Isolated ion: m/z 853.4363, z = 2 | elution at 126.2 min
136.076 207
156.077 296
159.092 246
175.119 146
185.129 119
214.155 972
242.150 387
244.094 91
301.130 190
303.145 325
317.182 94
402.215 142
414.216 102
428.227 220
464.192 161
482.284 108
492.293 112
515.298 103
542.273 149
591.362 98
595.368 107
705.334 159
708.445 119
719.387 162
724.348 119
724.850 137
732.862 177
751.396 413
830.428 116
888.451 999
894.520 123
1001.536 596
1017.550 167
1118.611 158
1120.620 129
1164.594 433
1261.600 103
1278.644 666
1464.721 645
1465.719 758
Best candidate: (cam)-AIWNYIHC(cam)VFGIR
Certainty: 0.70
Other possibilities: another sequence or form [0.30]
Neutral mass: 1704.858 Da
Fragment annotation: 175.119 [y1] | 492.293 [y4] | 591.362 [y5] | 751.396 [y6] | 888.451 [y7] | 1001.536 [y8] | 1164.594 [y9] | 1278.644 [y10] | 1464.721 [y11] | 732.862 [y11^2] | 242.150 [b2] | 428.227 [b3] | 542.273 [b4] | 705.334 [b5] | 724.348 [y11-17^2] | 214.155 [a2] | 301.130 [internal WN] | 414.216 [internal IWN] | 464.192 [internal WNY] | 136.076 [immonium Y] | 159.092 [immonium W] | 724.850 [y11-17^2 M+1] | 1465.719 [y11 M+1]

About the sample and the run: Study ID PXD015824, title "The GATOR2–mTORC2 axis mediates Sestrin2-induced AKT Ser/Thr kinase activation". The sample analysed here came from Homo sapiens. Recorded for this sample: strain: HepG2; material: cell lysate; extract: anti-Flag pull-down; time: 24 h after adenovirus. Digested with trypsin. Run on Orbitrap Fusion, fragmented with HCD.